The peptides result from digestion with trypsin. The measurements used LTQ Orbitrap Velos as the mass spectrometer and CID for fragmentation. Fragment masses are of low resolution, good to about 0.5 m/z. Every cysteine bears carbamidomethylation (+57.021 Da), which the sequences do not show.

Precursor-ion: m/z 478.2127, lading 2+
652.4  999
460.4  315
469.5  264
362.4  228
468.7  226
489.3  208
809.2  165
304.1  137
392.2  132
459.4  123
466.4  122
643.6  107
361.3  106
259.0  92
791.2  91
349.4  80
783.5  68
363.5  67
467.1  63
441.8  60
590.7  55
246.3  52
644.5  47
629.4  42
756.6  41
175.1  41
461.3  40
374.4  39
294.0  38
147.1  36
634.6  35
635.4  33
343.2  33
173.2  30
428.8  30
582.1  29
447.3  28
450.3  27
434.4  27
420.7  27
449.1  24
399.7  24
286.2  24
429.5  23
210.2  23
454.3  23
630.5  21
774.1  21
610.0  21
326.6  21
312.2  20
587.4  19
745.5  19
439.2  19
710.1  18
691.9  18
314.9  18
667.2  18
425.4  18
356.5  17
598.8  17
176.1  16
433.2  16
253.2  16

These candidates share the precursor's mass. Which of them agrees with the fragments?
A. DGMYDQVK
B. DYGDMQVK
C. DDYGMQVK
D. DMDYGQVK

A fits best.

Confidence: confident
Peaks accounted for: 147.1 is y1; 173.2 is b2; 246.3 is y2; 286.2 is b3-H2O; 304.1 is b3; 374.4 is y3; 392.2 is y6^2+; 420.7 is y7^2+; 449.1 is b4-H2O; 467.1 is b4; 469.5 is precursor-H2O^2+; 489.3 is y4; 582.1 is b5; 652.4 is y5; 783.5 is y6